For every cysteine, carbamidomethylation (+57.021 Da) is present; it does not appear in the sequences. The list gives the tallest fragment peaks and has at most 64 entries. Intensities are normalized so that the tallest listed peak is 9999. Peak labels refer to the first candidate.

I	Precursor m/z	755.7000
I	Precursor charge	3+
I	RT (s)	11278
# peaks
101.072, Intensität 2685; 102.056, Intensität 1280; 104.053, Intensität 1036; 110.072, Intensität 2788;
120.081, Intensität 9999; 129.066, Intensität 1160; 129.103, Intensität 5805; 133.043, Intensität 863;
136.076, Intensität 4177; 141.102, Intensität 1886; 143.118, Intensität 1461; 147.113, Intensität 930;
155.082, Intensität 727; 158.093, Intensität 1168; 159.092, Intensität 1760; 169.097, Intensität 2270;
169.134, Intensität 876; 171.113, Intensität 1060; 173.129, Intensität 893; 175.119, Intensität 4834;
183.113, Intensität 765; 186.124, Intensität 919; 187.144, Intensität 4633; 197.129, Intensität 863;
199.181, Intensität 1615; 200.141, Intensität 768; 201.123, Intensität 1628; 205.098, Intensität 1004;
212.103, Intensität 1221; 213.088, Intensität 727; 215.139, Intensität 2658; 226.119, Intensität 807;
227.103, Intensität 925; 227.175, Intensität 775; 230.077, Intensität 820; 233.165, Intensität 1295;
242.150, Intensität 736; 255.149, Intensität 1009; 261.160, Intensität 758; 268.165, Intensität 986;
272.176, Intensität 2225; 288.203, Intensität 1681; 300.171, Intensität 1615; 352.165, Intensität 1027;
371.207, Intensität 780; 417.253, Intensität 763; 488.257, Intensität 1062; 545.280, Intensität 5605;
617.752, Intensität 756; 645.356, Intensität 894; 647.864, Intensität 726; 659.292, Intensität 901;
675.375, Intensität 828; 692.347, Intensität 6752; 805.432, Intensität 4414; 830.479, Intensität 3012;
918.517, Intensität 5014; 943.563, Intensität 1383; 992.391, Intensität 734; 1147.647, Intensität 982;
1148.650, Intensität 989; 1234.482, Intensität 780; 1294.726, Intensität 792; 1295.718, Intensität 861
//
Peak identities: y1 (175.12), y4 (488.26), y5 (545.28), y6 (692.35), y7 (805.43), y8 (918.52), b2 (300.17), b3 (371.21), b5 (659.29), b8 (992.39), b10 (1234.48), y1-NH3 (158.09), a2 (272.18), internal-GA (129.07), internal-IL-CO (199.18), internal-FG (205.10), internal-IL (227.18), internal-DN (230.08), internal-IF-CO (233.17), internal-QI (242.15), internal-IF (261.16), imm. Q (101.07), imm. M (104.05), imm. F (120.08), imm. C(cam) (133.04), imm. W (159.09)
Matches:
* WLACQSMDNQILIFGAQNR, 0.99
Modified residues: only the fixed ones
Elemental formula: C98H153N29O29S2
Theoretical neutral mass: 2264.0830 Da
Precursor error: -2.1 ppm
Explained intensity: 52%
Protein: Pre-mRNA-processing factor 17 (CDC40, O60508)
Species: Homo sapiens

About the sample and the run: Organism: Homo sapiens. Sample details: material: peripheral blood mononuclear cells; treatment: untreated control; extract: nuclear proteins; method: Q Exactive LC-MS/MS. Digestion of the proteins employed trypsin. Fragmentation mode: HCD.